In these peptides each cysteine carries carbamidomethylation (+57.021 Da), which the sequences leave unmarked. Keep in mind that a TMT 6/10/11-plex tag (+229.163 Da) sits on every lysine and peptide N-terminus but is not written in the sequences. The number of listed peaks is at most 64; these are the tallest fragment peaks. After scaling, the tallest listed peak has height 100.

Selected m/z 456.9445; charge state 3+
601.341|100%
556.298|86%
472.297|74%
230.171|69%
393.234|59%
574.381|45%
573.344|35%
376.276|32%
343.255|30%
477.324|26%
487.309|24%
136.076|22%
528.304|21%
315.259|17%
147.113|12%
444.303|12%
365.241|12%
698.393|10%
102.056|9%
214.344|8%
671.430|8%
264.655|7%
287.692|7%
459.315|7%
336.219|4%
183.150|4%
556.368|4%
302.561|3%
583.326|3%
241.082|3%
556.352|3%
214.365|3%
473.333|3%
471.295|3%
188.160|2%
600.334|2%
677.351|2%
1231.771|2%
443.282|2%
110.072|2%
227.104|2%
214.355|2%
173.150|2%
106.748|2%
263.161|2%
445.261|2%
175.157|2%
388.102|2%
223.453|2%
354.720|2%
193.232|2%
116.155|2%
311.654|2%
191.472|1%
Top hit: IEEPPPTK [99%]
Formula: C57[13C]8H107N11[15N]2O18
Error: +3.7 ppm
Cleavages seen: 7 of 7
From protein: Titin (Ttn, A2ASS6)
Taxon: Mus musculus
Measured neutral mass: 1367.812 Da
Ions assigned: 102.056 imm. E; 227.104 internal-EP; 230.171 intact tag; 287.692 y3++; 315.259 a1; 336.219 y4++; 343.255 b1; 376.276 y1; 444.303 a2; 459.315 y2-H2O; 472.297 b2; 477.324 y2; 556.368 y3-H2O; 573.344 a3; 574.381 y3; 583.326 b3-H2O; 601.341 b3; 671.430 y4; 698.393 b4

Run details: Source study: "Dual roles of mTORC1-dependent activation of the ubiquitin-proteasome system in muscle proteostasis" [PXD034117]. Sampled organism(s): Mus musculus. The peptides result from digestion with trypsin. Note that the instrument was Q Exactive HF.